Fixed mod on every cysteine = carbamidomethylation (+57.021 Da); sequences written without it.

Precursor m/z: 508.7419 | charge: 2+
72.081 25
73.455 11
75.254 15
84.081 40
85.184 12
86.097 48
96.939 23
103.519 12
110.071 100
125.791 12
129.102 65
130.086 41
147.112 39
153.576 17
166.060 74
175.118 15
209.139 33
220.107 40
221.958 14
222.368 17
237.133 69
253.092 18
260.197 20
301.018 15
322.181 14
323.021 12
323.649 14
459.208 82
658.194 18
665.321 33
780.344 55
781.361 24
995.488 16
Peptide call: VHDTGCSLK 0.99
PTMs: only the fixed ones; Monoisotopic mass: 1015.4757 Da; Mass error: -6.3 ppm; Share of listed intensity explained: 64%; Cleavages seen: 5 of 8; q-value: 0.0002; Source protein: Glycosyl transferase, family 2 (NITMOv2_4432, A0A0K2GJK4); Organism: Nitrospira moscoviensis
Explained peaks: imm(H) (110.071), y8(2+) (459.208), b2 (237.133), y1-18 (129.102), y7 (780.344), imm(L/I) (86.097), y1-17 (130.086), imm(K-17) (84.081), y1 (147.112), a2 (209.139), y6 (665.321), imm(V) (72.081), y2 (260.197), int(HD) (253.092)

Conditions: Organism(s): Nitrospira moscoviensis. Recorded for this sample: run type: fraction series; strain: M-1; genome: NZ_CP011801.1; material: cells; medium: NOB mineral salts medium with nitrite; setting: membrane bioreactor, steady state; extract: soluble protein fraction, high pH reversed-phase fractionated; fraction: high pH fraction 8. The protease here was trypsin. Acquired on Q Exactive.